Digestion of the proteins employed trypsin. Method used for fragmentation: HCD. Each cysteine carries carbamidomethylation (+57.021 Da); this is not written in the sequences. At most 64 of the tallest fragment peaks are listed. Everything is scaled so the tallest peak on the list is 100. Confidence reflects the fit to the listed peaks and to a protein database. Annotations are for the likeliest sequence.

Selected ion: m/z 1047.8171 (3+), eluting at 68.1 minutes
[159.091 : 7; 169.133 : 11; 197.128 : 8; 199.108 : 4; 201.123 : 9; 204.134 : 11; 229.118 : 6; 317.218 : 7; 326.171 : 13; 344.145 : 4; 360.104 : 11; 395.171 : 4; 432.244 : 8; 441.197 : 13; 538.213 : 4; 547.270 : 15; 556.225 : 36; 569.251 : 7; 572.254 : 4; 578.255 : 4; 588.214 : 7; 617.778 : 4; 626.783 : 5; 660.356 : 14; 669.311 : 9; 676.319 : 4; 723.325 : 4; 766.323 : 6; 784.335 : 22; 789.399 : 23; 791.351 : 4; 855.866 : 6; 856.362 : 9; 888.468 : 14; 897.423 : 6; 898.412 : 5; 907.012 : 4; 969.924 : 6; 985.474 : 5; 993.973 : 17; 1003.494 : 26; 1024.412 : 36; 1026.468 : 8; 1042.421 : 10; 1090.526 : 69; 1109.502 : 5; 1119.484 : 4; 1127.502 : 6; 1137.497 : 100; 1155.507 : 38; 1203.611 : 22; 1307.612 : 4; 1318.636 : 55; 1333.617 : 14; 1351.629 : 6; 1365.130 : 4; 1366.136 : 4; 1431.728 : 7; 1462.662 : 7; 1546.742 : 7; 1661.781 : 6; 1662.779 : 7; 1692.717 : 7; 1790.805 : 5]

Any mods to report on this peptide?
The answer is no.

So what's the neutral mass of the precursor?
Using (m/z − 1.00728) × 3, the mass is 3140.429 Da.

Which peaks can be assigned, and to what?
159.091 (imm(W)) | 169.133 (internal-PV-CO) | 197.128 (internal-PV) | 199.108 (a_2) | 201.123 (internal-LS) | 204.134 (y_2) | 229.118 (internal-VE) | 317.218 (y_3) | 326.171 (internal-PVE) | 344.145 (internal-VED) | 360.104 (internal-EDD) | 395.171 (b_3-H2O) | 432.244 (y_4) | 441.197 (internal-PVED) | 547.270 (y_5) | 556.225 (internal-PVEDD) | 569.251 (b_10-H2O++) | 578.255 (b_10++) | 617.778 (b_11-H2O++) | 626.783 (b_11++) | 660.356 (y_6) | 669.311 (internal-PVEDDI) | 676.319 (b_12++) | 723.325 (b_6-H2O) | 789.399 (y_7) | 855.866 (b_15++) | 856.362 (b_7) | 888.468 (y_8) | 969.924 (b_17++) | 985.474 (y_9-H2O) | 993.973 (y_18++) | 1003.494 (y_9) | 1024.412 (b_9-H2O) | 1026.468 (b_18++) | 1042.421 (b_9) | 1090.526 (y_10) | 1127.502 (b_20++) | 1137.497 (b_10-H2O) | 1155.507 (b_10) | 1203.611 (y_11) | 1307.612 (y_24++) | 1318.636 (y_12) | 1333.617 (b_12-H2O) | 1351.629 (b_12) | 1365.130 (y_25++) | 1431.728 (y_13) | 1462.662 (b_13-H2O) | 1546.742 (y_14) | 1661.781 (y_15) | 1662.779 (y_15 isotope) | 1692.717 (b_15-H2O) | 1790.805 (y_16)

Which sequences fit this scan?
{"EPWDGRDGELPVEDDIDLSDVELDDLGK": "99%"}

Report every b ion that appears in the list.
b7, b9, b10, b11, b12, b15, b17, b18 and b20.